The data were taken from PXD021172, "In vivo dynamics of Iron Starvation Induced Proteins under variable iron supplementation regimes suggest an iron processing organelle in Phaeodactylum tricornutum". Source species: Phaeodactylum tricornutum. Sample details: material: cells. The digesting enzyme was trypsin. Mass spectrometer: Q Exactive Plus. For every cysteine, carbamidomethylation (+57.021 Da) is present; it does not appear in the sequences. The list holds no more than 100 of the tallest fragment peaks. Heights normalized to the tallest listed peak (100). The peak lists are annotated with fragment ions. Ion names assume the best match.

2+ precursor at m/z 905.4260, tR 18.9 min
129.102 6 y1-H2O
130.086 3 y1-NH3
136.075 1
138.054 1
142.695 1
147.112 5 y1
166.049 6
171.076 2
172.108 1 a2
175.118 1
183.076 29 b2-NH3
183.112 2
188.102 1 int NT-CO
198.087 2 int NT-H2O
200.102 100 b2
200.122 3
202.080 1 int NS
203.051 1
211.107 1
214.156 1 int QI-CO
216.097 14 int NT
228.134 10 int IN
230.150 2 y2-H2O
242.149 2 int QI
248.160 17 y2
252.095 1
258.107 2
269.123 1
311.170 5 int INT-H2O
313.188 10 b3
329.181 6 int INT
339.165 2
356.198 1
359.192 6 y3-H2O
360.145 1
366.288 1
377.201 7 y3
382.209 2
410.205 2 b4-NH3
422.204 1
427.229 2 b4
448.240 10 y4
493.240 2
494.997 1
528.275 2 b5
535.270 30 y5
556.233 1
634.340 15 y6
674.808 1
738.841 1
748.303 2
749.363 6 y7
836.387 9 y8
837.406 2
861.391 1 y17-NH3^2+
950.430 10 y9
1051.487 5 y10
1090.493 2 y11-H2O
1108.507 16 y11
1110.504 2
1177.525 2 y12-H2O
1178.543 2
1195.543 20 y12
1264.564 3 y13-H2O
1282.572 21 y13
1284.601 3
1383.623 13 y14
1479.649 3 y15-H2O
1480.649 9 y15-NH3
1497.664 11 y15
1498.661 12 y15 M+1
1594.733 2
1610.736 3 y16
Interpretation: AQINTSSGTNSDVSAETK
Estimated probability: 99%
PTMs: none; Monoisotopic mass: 1808.8388 Da; Mass error: -0.8 ppm; Cleavages seen: 16 of 17; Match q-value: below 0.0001; Species: Phaeodactylum tricornutum; Order not fixed by the main ion series: A1-Q2